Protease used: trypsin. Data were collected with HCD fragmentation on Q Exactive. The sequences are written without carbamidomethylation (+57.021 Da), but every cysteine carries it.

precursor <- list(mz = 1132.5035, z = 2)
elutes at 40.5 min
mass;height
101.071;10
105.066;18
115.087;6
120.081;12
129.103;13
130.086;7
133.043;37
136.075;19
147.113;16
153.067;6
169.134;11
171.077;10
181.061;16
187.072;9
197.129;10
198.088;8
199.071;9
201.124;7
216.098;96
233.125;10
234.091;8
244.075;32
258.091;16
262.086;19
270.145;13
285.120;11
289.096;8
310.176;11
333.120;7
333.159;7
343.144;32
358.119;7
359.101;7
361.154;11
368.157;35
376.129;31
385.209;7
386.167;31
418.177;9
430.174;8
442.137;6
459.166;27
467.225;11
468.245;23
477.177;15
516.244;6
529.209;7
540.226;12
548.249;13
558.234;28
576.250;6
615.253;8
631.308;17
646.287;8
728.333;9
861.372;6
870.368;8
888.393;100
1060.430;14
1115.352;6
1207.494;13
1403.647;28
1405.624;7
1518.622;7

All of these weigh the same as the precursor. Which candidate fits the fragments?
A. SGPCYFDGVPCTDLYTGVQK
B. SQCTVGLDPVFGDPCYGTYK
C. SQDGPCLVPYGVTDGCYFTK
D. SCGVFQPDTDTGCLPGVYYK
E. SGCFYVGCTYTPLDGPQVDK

Answer: B
b and y ions with a match: 1 for A, 10 for B, 2 for C, 2 for D and 1 for E.

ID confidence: 99%
What each peak is:
101.07 immonium Q
120.08 immonium F
129.10 y1-H2O
130.09 y1-NH3
133.04 immonium C(cam)
136.08 immonium Y
147.11 y1
169.13 int PV-CO
197.13 int PV
198.09 b2-H2O
199.07 b2-NH3
201.12 int TV
216.10 b2
234.09 int CT-CO
244.08 int CT-H2O
258.09 int PC
262.09 int CT
289.10 int QC
310.18 y2
343.14 int CTV-H2O
358.12 b3-H2O
359.10 b3-NH3
361.15 int CTV
376.13 b3
385.21 int VGLD
418.18 int CTVG
459.17 b4-H2O
468.25 y4
477.18 b4
516.24 int PVFGD
548.25 a5
558.23 b5-H2O
576.25 b5
615.25 b6-H2O
631.31 y5
728.33 b7-H2O
861.37 b8
888.39 y7